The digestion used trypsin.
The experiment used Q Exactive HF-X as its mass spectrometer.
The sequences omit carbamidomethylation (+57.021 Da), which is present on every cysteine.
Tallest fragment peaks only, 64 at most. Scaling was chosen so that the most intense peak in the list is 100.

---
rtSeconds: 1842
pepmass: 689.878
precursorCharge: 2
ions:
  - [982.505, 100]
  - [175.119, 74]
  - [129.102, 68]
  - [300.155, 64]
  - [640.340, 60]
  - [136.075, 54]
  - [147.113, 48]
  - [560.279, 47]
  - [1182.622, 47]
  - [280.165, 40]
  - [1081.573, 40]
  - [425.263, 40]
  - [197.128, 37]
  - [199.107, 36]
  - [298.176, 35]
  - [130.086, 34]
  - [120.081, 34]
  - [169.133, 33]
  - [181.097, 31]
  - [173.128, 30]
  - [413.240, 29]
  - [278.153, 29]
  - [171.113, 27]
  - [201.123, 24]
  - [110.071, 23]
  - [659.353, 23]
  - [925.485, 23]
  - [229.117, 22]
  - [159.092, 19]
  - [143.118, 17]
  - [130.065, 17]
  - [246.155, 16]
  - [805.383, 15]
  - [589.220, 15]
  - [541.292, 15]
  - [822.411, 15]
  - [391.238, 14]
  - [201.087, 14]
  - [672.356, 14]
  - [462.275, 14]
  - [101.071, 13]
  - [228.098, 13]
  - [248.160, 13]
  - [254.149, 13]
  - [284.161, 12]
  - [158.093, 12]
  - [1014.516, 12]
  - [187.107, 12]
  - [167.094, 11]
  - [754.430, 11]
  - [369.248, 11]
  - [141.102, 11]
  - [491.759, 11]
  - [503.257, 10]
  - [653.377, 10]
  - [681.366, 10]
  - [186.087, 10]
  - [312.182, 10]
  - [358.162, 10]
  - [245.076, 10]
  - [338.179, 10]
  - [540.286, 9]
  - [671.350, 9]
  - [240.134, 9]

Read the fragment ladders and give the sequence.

The precursor at m/z 689.878 with charge 2+ has a neutral mass of 1377.741 Da.

Reading from the C-terminal end, the y series starts at water plus a proton (19.018):
y1 175.119: +156.101 = R
y2 312.182: +137.063 = H
y3 425.263: +113.081 = L/I
y4 540.286: +115.023 = D
y5 653.377: +113.091 = L/I
y6 754.430: +101.053 = T
y8 925.485: +171.055 = a mass that would fit G + N
y9 982.505: +57.020 = G
y10 1081.573: +99.068 = V
y11 1182.622: +101.049 = T
Beyond the last y ion, up to the whole peptide (MH+): 196.13 = a mass that would fit P + V

b ions in order from the N-terminus, measured from a proton (1.007):
b2 197.128: +196.121 = a mass that would fit P + V
b3 298.176: +101.048 = T

Partial sequence: (196.121 Da)TVG(171.055 Da)TLDLHR. L is written for L/I.

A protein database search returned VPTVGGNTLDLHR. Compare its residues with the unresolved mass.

196.121 Da is VP, whose residues add up to 196.121.
171.055 Da is GN, whose residues add up to 171.064.
Total: 1377.736 Da calculated, 1377.741 Da from the precursor.

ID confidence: very strong, 99%
Peak identities:
110.071: imm. H
158.093: y1-NH3
169.133: a2
171.113: int(PT-CO)
173.128: int(TV-CO)
175.119: y1
181.097: int(PT-H2O)
197.128: b2
199.107: int(PT)
201.123: int(TV)
229.117: int(LD)
280.165: b3-H2O
298.176: b3
312.182: y2
425.263: y3
491.759: y9^2
540.286: y4
541.292: y10^2
640.340: y12^2
653.377: y5
681.366: p-NH3^2
754.430: y6
925.485: y8
982.505: y9
1081.573: y10
1182.622: y11